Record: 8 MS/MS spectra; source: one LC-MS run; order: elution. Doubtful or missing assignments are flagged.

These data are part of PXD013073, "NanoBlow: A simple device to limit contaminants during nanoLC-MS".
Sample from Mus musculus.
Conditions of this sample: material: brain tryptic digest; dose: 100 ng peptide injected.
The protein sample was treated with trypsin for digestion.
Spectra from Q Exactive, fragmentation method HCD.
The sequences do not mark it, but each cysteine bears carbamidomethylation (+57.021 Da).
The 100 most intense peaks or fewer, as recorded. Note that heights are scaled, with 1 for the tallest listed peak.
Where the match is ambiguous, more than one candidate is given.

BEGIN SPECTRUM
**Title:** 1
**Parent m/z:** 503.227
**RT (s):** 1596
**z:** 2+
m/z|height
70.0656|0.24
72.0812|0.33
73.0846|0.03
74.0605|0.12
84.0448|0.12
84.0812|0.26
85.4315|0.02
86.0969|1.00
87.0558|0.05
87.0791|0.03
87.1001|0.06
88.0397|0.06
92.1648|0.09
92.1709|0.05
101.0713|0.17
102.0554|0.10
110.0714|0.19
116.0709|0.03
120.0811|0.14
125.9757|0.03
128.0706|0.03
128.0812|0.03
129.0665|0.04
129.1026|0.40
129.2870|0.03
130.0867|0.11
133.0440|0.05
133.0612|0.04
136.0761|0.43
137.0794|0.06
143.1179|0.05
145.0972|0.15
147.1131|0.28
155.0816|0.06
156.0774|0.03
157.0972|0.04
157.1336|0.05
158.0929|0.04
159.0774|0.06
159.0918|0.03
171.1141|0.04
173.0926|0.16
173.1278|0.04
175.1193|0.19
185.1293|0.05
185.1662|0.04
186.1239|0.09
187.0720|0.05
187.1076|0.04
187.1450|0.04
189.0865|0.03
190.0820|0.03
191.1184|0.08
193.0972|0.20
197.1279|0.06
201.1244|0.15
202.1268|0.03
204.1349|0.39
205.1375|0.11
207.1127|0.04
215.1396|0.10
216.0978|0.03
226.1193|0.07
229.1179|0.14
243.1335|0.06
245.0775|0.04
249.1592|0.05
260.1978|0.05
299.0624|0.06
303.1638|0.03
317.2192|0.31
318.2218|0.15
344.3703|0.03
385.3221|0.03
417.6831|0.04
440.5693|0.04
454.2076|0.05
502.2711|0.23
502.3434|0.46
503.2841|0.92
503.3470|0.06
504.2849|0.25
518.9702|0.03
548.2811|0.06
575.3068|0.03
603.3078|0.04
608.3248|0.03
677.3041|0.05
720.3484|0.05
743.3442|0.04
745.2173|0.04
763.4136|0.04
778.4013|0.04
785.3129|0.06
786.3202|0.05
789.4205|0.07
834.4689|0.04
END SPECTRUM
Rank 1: none found

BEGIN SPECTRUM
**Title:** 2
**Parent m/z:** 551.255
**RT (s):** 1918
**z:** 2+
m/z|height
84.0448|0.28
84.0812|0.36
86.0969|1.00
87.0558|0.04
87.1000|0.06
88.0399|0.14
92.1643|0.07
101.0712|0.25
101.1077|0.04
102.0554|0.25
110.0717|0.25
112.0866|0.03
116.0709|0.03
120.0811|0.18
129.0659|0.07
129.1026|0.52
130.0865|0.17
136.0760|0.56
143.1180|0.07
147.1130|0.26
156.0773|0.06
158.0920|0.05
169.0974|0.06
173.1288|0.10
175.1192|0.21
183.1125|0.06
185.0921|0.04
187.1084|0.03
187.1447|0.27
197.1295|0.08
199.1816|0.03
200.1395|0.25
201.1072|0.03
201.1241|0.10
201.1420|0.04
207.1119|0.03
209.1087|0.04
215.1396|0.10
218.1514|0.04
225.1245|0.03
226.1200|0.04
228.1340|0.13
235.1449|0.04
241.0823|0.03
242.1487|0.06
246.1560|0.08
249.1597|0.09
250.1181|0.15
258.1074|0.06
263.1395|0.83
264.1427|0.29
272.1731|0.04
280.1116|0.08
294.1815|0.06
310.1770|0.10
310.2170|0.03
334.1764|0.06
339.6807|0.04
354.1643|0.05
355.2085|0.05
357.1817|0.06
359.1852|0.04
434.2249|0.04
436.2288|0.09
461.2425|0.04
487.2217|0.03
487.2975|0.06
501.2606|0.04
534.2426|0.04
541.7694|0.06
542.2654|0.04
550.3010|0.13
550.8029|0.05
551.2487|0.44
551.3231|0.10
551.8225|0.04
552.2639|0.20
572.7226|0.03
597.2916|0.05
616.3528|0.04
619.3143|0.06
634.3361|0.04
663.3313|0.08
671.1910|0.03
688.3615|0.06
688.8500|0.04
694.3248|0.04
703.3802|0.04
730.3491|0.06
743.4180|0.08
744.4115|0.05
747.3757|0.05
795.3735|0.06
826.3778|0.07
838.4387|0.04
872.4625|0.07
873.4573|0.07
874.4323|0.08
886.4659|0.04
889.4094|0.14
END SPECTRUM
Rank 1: none found

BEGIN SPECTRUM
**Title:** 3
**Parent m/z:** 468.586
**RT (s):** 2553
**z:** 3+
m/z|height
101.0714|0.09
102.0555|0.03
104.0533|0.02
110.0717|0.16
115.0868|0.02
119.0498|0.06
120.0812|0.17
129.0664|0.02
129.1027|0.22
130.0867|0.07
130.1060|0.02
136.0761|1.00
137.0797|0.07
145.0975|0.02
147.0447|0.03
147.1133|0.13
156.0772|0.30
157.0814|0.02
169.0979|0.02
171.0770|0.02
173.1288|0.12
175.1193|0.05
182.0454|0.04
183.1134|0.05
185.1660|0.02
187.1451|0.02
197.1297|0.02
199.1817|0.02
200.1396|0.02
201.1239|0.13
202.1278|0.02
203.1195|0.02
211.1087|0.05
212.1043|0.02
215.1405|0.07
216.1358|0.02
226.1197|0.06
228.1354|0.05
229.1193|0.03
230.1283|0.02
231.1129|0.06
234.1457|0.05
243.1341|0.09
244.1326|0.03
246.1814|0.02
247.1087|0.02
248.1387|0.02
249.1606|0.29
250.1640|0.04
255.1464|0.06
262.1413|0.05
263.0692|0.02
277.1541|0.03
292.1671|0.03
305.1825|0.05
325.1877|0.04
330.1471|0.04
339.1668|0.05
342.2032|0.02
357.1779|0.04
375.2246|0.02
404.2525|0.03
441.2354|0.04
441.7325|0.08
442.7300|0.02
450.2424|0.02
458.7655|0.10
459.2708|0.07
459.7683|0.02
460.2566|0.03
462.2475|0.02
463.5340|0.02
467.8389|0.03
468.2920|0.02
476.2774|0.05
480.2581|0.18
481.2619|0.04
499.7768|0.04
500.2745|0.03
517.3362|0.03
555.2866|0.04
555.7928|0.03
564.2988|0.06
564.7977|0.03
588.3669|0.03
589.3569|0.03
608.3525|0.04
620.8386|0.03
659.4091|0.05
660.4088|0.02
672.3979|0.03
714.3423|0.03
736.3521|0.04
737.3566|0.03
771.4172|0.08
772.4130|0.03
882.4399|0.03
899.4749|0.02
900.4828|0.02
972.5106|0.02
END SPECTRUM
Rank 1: not identified

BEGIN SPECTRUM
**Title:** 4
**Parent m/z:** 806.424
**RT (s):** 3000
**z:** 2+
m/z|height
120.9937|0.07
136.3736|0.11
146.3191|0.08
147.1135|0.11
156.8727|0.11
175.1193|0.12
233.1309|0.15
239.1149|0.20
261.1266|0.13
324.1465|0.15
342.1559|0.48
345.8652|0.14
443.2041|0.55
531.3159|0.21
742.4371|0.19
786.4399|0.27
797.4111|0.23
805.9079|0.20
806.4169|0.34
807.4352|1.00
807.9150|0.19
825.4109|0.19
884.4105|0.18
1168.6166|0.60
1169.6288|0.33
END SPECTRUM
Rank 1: no reliable match

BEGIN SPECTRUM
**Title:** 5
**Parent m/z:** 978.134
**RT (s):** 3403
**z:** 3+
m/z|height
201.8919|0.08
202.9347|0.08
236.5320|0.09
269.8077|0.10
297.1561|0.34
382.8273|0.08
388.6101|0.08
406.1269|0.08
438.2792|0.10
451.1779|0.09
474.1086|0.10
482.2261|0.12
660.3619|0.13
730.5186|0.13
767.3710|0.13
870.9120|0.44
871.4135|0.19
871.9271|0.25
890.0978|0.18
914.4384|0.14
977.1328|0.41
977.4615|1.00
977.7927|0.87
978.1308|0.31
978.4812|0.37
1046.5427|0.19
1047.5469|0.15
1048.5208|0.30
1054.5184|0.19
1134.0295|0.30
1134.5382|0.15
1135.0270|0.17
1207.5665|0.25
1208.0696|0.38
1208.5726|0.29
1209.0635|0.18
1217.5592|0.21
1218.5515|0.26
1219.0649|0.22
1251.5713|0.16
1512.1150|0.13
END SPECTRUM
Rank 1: no confident match

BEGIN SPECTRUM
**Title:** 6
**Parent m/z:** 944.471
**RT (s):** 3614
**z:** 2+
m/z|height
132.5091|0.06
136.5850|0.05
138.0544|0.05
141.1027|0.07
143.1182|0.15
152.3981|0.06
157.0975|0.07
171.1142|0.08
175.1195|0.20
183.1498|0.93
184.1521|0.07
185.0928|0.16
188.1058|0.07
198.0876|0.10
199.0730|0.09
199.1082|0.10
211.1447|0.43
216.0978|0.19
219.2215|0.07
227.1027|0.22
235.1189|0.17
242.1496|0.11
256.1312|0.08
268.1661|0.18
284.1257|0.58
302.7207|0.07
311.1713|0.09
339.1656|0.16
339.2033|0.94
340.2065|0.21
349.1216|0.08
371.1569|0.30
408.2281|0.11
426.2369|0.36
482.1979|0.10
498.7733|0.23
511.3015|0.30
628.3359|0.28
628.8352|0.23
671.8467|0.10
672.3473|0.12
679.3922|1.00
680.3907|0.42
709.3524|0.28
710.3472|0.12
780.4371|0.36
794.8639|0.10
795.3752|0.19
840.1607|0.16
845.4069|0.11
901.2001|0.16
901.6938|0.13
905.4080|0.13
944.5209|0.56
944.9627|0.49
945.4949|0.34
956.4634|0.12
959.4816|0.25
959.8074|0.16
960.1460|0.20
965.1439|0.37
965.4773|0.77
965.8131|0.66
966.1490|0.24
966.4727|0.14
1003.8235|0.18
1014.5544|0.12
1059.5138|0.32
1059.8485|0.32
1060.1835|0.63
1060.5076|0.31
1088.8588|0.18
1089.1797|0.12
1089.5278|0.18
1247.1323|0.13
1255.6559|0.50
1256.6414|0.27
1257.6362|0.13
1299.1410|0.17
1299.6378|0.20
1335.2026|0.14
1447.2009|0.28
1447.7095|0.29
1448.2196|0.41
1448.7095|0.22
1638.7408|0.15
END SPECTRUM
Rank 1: unidentified

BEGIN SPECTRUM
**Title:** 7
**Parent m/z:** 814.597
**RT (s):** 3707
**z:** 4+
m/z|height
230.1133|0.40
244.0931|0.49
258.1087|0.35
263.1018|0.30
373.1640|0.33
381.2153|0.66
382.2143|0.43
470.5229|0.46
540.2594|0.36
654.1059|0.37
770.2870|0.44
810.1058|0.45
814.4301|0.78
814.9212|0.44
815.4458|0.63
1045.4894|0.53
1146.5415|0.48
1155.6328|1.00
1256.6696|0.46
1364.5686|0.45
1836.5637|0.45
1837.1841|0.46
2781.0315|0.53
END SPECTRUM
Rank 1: not identified

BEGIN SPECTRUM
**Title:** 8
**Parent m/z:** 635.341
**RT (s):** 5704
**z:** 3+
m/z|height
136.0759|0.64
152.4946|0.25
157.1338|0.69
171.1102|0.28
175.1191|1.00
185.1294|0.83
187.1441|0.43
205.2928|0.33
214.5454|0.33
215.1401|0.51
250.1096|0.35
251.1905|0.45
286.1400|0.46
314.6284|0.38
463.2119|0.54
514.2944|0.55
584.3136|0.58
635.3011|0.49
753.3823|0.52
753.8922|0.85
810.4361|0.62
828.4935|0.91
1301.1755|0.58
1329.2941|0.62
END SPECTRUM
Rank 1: no confident match